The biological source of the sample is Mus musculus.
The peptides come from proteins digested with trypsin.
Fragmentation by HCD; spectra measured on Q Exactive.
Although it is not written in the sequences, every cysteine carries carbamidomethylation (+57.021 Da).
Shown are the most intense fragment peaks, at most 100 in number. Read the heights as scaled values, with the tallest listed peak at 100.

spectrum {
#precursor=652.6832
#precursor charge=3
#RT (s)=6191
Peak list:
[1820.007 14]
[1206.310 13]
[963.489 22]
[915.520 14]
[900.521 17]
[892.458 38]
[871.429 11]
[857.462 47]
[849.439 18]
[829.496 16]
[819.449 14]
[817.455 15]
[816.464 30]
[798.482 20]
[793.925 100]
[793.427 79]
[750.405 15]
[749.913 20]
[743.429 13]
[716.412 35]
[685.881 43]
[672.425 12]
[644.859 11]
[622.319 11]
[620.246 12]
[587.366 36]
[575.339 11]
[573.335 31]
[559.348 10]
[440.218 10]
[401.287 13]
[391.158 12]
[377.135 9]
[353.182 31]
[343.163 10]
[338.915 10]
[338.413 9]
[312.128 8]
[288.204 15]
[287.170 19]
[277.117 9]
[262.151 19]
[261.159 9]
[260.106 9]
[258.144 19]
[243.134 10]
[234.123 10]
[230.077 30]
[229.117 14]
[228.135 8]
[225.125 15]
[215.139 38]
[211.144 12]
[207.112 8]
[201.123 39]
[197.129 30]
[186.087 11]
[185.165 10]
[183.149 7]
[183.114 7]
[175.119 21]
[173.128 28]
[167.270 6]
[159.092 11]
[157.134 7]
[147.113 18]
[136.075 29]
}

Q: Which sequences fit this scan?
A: ELQSQGRQEALEWLIR
Reliability: 99%

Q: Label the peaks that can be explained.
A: 159.092 imm W, 175.119 y1, 215.139 a2, 225.125 b2-H2O, 243.134 b2, 288.204 y2, 353.182 b3-H2O, 401.287 y3, 440.218 b4-H2O, 587.366 y4, 685.881 y11 2+, 716.412 y5, 749.913 y12 2+, 793.427 y13 2+, 793.925 y13 2+ isotope, 829.496 y6, 857.462 y14 2+, 900.521 y7

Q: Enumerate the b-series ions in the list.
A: b2.